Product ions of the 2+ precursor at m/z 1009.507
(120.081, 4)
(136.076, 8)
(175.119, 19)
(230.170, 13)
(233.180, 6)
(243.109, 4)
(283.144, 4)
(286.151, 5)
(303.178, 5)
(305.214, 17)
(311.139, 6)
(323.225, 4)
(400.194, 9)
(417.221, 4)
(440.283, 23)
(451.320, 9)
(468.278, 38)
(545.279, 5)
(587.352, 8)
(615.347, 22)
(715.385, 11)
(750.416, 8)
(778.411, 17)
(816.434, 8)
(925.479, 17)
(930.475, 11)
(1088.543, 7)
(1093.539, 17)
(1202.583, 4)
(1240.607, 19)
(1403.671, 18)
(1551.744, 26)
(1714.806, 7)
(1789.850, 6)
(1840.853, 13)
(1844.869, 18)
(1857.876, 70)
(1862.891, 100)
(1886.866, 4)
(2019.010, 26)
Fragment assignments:
| m/z | ion |
|---|---|
| 175.119 | y1 |
| 303.178 | y2 |
| 417.221 | y3 |
| 545.279 | y4 |
| 715.385 | y6 |
| 816.434 | y7 |
| 930.475 | y8 |
| 1093.539 | y9 |
| 1240.607 | y10 |
| 1403.671 | y11 |
| 468.278 | b1 |
| 615.347 | b2 |
| 778.411 | b3 |
| 925.479 | b4 |
| 1088.543 | b5 |
| 1202.583 | b6 |
| 286.151 | y2-NH3 |
| 400.194 | y3-NH3 |
| 440.283 | a1 |
| 587.352 | a2 |
| 750.416 | a3 |
| 243.109 | int(QN) |
| 283.144 | int(FY-CO) |
| 311.139 | int(FY) |
| 120.081 | immonium F |
| 136.076 | immonium Y |
| 305.214 | cleaved tag |
Sequence: (tmtpro)-YFYFYNTGLQNQR (near certain, 99%)
Theoretical neutral mass: 2017.0019 Da
Share of listed intensity explained: 51%
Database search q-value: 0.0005
From protein: Prolyl endopeptidase (PREP, P48147)
Stretches of unproven order: G8-L9

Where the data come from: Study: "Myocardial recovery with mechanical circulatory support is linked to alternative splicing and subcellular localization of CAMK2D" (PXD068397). Sample from Homo sapiens. Proteins were digested with trypsin. Spectra from Q Exactive HF-X. Fragment peaks have been charge-reduced to 1+ wherever their charge could be determined.